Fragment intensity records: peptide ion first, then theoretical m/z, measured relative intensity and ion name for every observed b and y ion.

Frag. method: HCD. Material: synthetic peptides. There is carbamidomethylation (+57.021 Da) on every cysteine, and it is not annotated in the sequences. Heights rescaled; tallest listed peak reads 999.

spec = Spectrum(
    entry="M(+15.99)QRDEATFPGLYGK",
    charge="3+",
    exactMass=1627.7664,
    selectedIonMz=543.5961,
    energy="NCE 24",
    data={147.113: (3, "y1"), 204.134: (17, "y2"), 274.118: (7, "b4^2+"), 317.682: (508, "y6^2+"), 338.640: (61, "b5^2+"), 367.198: (46, "y3"), 374.158: (128, "b6^2+"), 391.216: (107, "y7^2+"), 424.682: (174, "b7^2+"), 480.282: (16, "y4"), 498.216: (47, "b8^2+"), 537.303: (93, "y5"), 547.229: (19, "b4"), 634.356: (999, "y6"), 676.272: (64, "b5"), 677.344: (5, "y12^2+"), 741.373: (7, "y13^2+"), 747.309: (136, "b6"), 781.424: (160, "y7"), 848.357: (299, "b7"), 882.472: (85, "y8"), 953.509: (12, "y9"), 995.425: (198, "b8")}
)

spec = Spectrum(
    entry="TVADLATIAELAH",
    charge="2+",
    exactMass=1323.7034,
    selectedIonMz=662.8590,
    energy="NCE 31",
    data={156.077: (287, "y1"), 201.123: (999, "b2"), 227.114: (230, "y2"), 272.160: (170, "b3"), 340.198: (171, "y3"), 387.187: (324, "b4"), 469.241: (142, "y4"), 469.769: (3, "y9^2+"), 500.271: (70, "b5"), 527.282: (6, "y10^2+"), 540.278: (348, "y5"), 571.309: (38, "b6"), 653.362: (186, "y6"), 672.356: (18, "b7"), 754.409: (366, "y7"), 825.446: (400, "y8"), 938.531: (114, "y9"), 1053.557: (143, "y10"), 1124.595: (460, "y11"), 1223.663: (4, "y12")}
)

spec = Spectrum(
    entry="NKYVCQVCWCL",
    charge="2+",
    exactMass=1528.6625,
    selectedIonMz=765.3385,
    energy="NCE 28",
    data={132.102: (39, "y1"), 243.145: (227, "b2"), 292.133: (999, "y2"), 397.187: (56, "b6^2+"), 406.208: (171, "b3"), 446.721: (59, "b7^2+"), 478.212: (260, "y3"), 505.277: (397, "b4"), 526.736: (49, "b8^2+"), 638.242: (181, "y4"), 665.308: (151, "b5"), 793.366: (156, "b6"), 892.435: (418, "b7"), 1025.400: (41, "y7"), 1052.465: (376, "b8"), 1238.545: (204, "b9")}
)

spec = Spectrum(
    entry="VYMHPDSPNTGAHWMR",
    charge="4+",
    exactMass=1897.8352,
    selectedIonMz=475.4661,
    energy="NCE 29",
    data={175.119: (130, "y1"), 263.139: (64, "b2"), 306.159: (92, "y2"), 315.152: (196, "y4^2+"), 379.182: (22, "y6^2+"), 429.706: (81, "y7^2+"), 456.875: (128, "y12^3+"), 486.727: (61, "y8^2+"), 492.239: (302, "y3"), 502.562: (353, "y13^3+"), 535.253: (300, "y9^2+"), 546.242: (45, "y14^3+"), 578.769: (329, "y10^2+"), 600.596: (303, "y15^3+"), 629.298: (237, "y4"), 636.283: (94, "y11^2+"), 684.809: (999, "y12^2+"), 700.335: (108, "y5"), 757.356: (253, "y6"), 830.350: (20, "b7"), 858.404: (143, "y7"), 972.447: (84, "y8"), 1069.500: (192, "y9"), 1156.532: (62, "y10"), 1271.559: (54, "y11")}
)

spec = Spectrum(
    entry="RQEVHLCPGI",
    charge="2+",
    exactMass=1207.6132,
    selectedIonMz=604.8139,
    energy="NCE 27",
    data={132.102: (8, "y1"), 189.123: (8, "y2"), 285.167: (7, "b2"), 286.176: (999, "y3"), 325.672: (58, "b5^2+"), 382.214: (87, "b6^2+"), 414.210: (37, "b3"), 446.207: (308, "y4"), 462.229: (604, "b7^2+"), 462.734: (204, "y8^2+"), 510.756: (12, "b8^2+"), 513.278: (73, "b4"), 539.267: (192, "b9^2+"), 559.291: (7, "y5"), 650.337: (150, "b5"), 696.350: (49, "y6"), 763.421: (317, "b6"), 795.418: (23, "y7"), 923.452: (761, "b7"), 924.461: (277, "y8")}
)

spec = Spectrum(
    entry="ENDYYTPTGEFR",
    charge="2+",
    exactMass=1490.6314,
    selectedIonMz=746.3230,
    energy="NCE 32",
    data={175.119: (86, "y1"), 244.093: (54, "b2"), 322.187: (99, "y2"), 353.680: (44, "y6^2+"), 359.120: (220, "b3"), 404.203: (10, "y7^2+"), 451.230: (11, "y3"), 508.251: (64, "y4"), 522.183: (38, "b4"), 609.299: (60, "y5"), 685.246: (12, "b5"), 706.352: (999, "y6"), 786.294: (9, "b6"), 807.400: (577, "y7"), 970.463: (479, "y8"), 1133.526: (131, "y9"), 1248.553: (100, "y10")}
)

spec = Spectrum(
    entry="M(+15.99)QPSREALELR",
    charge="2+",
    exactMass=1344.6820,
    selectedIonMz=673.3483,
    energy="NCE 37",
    data={175.119: (512, "y1"), 276.101: (68, "b2"), 288.203: (999, "y2"), 417.246: (25, "y3"), 443.759: (31, "y7^2+"), 530.330: (27, "y4"), 535.801: (189, "y9^2+"), 599.831: (162, "y10^2+"), 601.367: (103, "y5"), 730.409: (115, "y6"), 816.367: (14, "b7"), 929.451: (26, "b8"), 1058.494: (127, "b9"), 1070.595: (38, "y9"), 1171.578: (29, "b10")}
)